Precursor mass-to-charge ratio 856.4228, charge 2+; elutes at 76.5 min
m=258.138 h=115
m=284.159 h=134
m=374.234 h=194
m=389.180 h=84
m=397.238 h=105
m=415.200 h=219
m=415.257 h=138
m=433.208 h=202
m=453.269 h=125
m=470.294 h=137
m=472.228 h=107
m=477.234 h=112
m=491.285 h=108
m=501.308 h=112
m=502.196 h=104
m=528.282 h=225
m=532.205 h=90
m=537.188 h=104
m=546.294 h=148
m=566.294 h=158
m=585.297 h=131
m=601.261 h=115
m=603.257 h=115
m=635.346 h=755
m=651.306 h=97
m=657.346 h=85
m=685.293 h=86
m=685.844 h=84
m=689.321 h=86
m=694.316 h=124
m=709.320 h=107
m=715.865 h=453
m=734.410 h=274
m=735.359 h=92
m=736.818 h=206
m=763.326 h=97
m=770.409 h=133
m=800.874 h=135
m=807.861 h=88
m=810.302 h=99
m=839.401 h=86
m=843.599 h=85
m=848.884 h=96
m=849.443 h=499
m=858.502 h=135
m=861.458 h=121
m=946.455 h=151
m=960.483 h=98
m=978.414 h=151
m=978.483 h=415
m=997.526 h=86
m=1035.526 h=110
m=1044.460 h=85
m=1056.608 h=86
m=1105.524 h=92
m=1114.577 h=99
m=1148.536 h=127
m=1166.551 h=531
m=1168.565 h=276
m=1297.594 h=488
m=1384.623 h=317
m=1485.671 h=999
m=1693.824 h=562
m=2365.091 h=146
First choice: LLTSMGMEDVFNVQK [99%]
Chemical formula: C74H122N18O24S2; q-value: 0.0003; Measured neutral mass: 1710.831 Da
Assigned peaks: y3 374.234, b4-H2O 397.238, b4 415.257, LTSM internal 433.208, b5-H2O 528.282, b5 546.294, b6-H2O 585.297, y5 635.346, y6 734.410, y7 849.443, y8-H2O 960.483, b9 978.414, y8 978.483, y10-H2O 1148.536, y10 1166.551, y11 1297.594, y12 1384.623, y13 1485.671

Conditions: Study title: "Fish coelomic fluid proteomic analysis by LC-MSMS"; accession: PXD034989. Digested with trypsin. What were the spectra measured on? timsTOF Pro.